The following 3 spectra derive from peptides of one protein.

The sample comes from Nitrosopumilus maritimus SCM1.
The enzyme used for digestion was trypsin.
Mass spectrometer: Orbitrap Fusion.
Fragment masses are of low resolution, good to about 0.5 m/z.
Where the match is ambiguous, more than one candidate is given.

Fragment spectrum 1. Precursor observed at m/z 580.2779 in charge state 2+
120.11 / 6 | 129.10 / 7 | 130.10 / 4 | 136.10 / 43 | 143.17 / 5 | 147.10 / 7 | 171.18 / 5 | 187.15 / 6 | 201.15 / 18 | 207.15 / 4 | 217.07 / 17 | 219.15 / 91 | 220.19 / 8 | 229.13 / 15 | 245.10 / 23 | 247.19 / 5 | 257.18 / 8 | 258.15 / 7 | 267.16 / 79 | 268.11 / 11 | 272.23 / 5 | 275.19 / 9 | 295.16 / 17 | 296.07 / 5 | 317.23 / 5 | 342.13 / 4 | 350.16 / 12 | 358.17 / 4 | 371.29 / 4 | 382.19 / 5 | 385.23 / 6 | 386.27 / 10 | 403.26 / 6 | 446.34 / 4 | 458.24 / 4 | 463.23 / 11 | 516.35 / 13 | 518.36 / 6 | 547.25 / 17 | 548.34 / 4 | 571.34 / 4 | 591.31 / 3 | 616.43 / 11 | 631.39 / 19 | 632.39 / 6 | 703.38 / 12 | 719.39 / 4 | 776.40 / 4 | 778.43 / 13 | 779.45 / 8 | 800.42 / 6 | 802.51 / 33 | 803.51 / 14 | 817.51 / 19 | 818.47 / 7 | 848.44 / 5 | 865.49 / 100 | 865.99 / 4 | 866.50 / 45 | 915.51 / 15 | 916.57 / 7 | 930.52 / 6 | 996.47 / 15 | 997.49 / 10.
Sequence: YMSFDLQQK, probability 0.99
Marked peaks: 120.11 [Imm-F] | 129.10 [y1-H2O+] | 147.10 [y1+] | 257.18 [y2-H2O+] | 267.16 [a2+] | 275.19 [y2+] | 295.16 [b2+] | 382.19 [b3+] | 385.23 [y3-H2O+] | 386.27 [y3-NH3+] | 403.26 [y3+] | 516.35 [y4+] | 571.34 [precursor-H2O++] | 631.39 [y5+] | 632.39 [y5+ isotope] | 778.43 [y6+] | 779.45 [y6+ isotope] | 848.44 [y7-NH3+] | 865.49 [y7+] | 996.47 [y8+] | 997.49 [y8+ isotope]

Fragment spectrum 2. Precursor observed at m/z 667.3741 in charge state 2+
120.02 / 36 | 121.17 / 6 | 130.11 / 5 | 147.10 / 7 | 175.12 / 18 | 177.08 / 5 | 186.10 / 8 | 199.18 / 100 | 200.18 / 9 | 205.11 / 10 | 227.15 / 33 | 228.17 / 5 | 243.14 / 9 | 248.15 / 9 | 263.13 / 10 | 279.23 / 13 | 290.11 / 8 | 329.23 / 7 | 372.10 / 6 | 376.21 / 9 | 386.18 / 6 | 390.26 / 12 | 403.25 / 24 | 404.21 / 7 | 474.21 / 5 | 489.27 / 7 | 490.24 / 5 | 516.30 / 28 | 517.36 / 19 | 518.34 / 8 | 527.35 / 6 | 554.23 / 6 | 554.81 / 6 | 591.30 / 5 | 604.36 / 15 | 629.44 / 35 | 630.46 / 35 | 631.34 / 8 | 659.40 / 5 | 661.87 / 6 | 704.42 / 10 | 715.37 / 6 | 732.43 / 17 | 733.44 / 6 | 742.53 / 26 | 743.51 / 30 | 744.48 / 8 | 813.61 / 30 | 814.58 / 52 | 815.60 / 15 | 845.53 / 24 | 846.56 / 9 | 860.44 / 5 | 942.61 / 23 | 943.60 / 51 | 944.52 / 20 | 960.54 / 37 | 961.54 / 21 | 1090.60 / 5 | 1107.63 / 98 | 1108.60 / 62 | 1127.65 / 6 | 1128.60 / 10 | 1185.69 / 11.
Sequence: LIFDLQNEITK, probability 0.99
Marked peaks: 120.02 [Imm-F] | 130.11 [y1-NH3+] | 147.10 [y1+] | 199.18 [a2+] | 227.15 [b2+] | 248.15 [y2+] | 489.27 [b4+] | 554.23 [y9++] | 604.36 [y5+] | 715.37 [y6-NH3+] | 732.43 [y6+] | 733.44 [y6+ isotope] | 845.53 [y7+] | 846.56 [y7+ isotope] | 942.61 [y8-H2O+] | 960.54 [y8+] | 961.54 [y8+ isotope] | 1090.60 [y9-NH3+] | 1107.63 [y9+] | 1108.60 [y9+ isotope]

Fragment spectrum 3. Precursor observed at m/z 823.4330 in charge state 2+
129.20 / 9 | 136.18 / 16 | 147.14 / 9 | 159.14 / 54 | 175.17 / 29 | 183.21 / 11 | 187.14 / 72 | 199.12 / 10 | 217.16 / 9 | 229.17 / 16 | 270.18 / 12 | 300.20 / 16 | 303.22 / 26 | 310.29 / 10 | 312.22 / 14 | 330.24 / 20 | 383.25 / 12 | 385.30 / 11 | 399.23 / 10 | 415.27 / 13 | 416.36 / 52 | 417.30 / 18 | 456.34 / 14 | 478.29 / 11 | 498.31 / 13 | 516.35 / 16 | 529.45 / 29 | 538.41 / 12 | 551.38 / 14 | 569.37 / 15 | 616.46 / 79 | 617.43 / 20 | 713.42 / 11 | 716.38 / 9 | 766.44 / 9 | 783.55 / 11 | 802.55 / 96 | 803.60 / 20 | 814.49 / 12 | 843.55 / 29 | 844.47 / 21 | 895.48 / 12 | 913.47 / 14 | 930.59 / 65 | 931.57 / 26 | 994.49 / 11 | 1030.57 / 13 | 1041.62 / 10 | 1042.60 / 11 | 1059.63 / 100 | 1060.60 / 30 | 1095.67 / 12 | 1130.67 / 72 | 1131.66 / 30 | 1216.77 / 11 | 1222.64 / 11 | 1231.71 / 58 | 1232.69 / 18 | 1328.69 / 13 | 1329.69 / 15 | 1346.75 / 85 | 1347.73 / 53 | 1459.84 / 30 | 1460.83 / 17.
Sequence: SVIDTAEQWSILQR, probability 0.99
Marked peaks: 175.17 [y1+] | 187.14 [b2+] | 300.20 [b3+] | 303.22 [y2+] | 399.23 [y3-NH3+] | 415.27 [b4+] | 416.36 [y3+] | 417.30 [y3+ isotope] | 498.31 [b5-H2O+] | 516.35 [b5+] | 529.45 [y4+] | 569.37 [b6-H2O+] | 616.46 [y5+] | 617.43 [y5+ isotope] | 716.38 [b7+] | 802.55 [y6+] | 803.60 [y6+ isotope] | 814.49 [precursor-H2O++] | 930.59 [y7+] | 931.57 [y7+ isotope] | 1030.57 [b9+] | 1041.62 [y8-H2O+] | 1042.60 [y8-NH3+] | 1059.63 [y8+] | 1060.60 [y8+ isotope] | 1130.67 [y9+] | 1131.66 [y9+ isotope] | 1231.71 [y10+] | 1232.69 [y10+ isotope] | 1328.69 [y11-H2O+] | 1329.69 [y11-NH3+] | 1346.75 [y11+] | 1347.73 [y11+ isotope] | 1459.84 [y12+] | 1460.83 [y12+ isotope]

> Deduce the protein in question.
Uncharacterized protein (Nmar_1475, A9A4R7).

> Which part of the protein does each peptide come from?
YMSFDLQQK (62-70), LIFDLQNEITK (208-218), SVIDTAEQWSILQR (560-573).

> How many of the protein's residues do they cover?
The sequence coverage is 34 of 660 residues, equal to 5%.